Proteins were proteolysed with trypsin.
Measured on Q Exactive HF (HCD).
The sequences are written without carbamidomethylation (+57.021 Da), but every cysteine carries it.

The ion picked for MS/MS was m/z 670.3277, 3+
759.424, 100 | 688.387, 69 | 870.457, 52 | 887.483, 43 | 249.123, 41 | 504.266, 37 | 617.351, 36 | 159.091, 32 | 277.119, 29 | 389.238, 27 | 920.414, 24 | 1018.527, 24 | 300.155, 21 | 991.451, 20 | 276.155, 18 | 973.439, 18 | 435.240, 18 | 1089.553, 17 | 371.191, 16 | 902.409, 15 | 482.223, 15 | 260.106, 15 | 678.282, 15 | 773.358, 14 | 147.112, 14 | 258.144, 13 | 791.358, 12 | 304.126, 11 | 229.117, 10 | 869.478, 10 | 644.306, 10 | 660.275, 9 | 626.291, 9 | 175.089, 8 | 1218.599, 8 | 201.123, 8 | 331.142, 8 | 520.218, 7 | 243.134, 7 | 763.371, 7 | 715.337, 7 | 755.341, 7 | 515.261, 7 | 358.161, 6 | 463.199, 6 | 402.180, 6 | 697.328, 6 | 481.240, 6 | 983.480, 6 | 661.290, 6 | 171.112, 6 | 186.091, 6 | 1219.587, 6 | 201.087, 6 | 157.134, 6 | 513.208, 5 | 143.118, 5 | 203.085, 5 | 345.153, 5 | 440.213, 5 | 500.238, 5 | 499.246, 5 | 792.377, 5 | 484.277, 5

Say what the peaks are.
147.112 = y1 +K, 276.155 = y2 +E, 389.238 = y3 +L, 504.266 = y4 +D, 617.351 = y5 +L, 688.387 = y6 +A, 759.424 = y7 +A, 887.483 = y8 +Q, 1018.527 = y9 +M, 1089.553 = y10 +A, 1218.599 = y11 +E, 277.119 = b2 +FE, 463.199 = b3 +W, 520.218 = b4 +G, 678.282 = b6 +TG, 920.414 = b8 +LE, 991.451 = b9 +A, 258.144 = y2-18, 869.478 = y8-18, 870.457 = y8-17, 435.240 = y8-18^2, 660.275 = b6-18, 773.358 = b7-18, 902.409 = b8-18, 973.439 = b9-18, 249.123 = a2, 143.118 = int. GL-28, 171.112 = int. GL, 175.089 = int. AM-28, 201.087 = int. EA, 201.123 = int. LD-28, 203.085 = int. AM, 229.117 = int. LD, 243.134 = int. LE, 260.106 = int. MQ, 300.155 = int. GLE, 331.142 = int. AMQ, 345.153 = int. WGT, 358.161 = int. DLE, 371.191 = int. GLEA, 402.180 = int. WGTG, 159.091 = immonium W

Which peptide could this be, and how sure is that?
FEWGTGLEAMQAALDLEK - 0.99